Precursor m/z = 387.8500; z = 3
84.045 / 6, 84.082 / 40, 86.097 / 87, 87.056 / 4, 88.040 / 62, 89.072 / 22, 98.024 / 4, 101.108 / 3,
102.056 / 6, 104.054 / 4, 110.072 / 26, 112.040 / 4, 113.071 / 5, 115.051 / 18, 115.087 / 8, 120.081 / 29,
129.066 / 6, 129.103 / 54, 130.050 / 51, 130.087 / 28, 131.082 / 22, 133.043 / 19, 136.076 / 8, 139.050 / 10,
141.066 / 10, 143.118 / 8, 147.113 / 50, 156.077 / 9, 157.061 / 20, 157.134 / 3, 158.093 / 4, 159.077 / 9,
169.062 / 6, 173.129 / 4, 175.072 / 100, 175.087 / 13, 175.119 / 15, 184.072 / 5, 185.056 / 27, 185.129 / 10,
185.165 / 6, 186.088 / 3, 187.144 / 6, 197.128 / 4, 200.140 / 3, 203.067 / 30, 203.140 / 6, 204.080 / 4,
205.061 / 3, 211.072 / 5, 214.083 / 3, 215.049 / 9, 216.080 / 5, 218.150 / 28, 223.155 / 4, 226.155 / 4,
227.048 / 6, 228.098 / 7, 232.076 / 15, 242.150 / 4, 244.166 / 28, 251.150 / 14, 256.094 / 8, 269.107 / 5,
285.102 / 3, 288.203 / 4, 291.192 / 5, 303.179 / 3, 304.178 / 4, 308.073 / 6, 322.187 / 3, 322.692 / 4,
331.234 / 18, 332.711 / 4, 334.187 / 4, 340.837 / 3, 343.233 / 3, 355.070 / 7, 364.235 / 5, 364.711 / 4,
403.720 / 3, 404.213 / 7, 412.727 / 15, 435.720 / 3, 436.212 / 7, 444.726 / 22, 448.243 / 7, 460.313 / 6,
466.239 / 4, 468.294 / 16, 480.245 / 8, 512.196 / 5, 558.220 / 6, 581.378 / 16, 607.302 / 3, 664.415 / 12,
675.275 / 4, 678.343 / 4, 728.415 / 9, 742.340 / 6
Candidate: DSAC[Carbamidomethyl]M[Oxidation]LHLAK - very strong, 99%
Formula: C47H80N14O16S2
Precursor mass error: -3.1 ppm
Explained intensity: 65%
Species: Paracoccus denitrificans
Measured neutral mass: 1160.528 Da
Fragment ions:
147.113 y1
218.150 y2
331.234 y3
468.294 y4
581.378 y5
291.192 y5^2+
728.415 y6
364.711 y6^2+
444.726 y7^2+
480.245 y8^2+
203.067 b2
129.103 y1-H2O
130.087 y1-NH3
200.140 y2-H2O
664.415 y6-CH4SO
332.711 y6-CH4SO^2+
412.727 y7-CH4SO^2+
436.212 y7-NH3^2+
448.243 y8-CH4SO^2+
185.056 b2-H2O
256.094 b3-H2O
88.040 a1
175.072 a2
131.082 internal SA-CO
141.066 internal SA-H2O
157.134 internal LA-CO
159.077 internal SA
185.129 internal LA
204.080 internal AC[Carbamidomethyl]-CO
223.155 internal LH-CO
232.076 internal AC[Carbamidomethyl]
251.150 internal LH
308.073 internal C[Carbamidomethyl]M[Oxidation]
322.187 internal HLA
364.235 internal LHL
558.220 internal C[Carbamidomethyl]M[Oxidation]LH
84.082 immonium K-NH3
86.097 immonium L/I
101.108 immonium K
104.054 immonium M
110.072 immonium H
133.043 immonium C(cam)

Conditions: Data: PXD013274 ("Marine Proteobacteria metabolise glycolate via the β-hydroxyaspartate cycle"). Organism: Paracoccus denitrificans PD1222. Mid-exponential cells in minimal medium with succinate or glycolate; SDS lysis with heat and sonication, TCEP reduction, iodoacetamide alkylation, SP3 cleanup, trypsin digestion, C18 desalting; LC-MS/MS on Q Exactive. Conditions of this sample: strain: PD1222; material: cells; time: mid-exponential phase; extract: SDS lysate, tryptic peptides (SP3). Protease: trypsin. The instrument used was Q Exactive.